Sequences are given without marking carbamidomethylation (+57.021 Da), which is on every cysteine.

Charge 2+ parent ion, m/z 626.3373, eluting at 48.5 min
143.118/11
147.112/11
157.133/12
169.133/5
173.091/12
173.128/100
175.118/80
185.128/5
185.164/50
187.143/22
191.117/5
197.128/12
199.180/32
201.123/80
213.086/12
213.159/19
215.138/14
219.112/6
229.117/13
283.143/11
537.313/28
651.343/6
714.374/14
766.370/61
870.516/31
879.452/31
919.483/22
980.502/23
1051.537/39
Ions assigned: 175.118 (y_1), 651.343 (y_5), 766.370 (y_6), 879.452 (y_7), 980.502 (y_8), 1051.537 (y_9), 201.123 (b_2), 173.128 (a_2), 157.133 (LA-CO internal), 173.091 (AT internal), 185.128 (LA internal), 187.143 (TI-CO internal), 197.128 (TI-H2O internal), 215.138 (TI internal), 229.117 (ID internal)
Possible peptides:
1) SLATIDVDYVR - high
PTMs: none
Formula: C55H90N14O19
Theoretical neutral mass: 1250.6507 Da
Intensity explained: 66%
Cleavages seen: 6 of 10
Neutral mass: 1250.660 Da

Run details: Digestion enzyme: trypsin. Mass spectrometer: Q Exactive HF.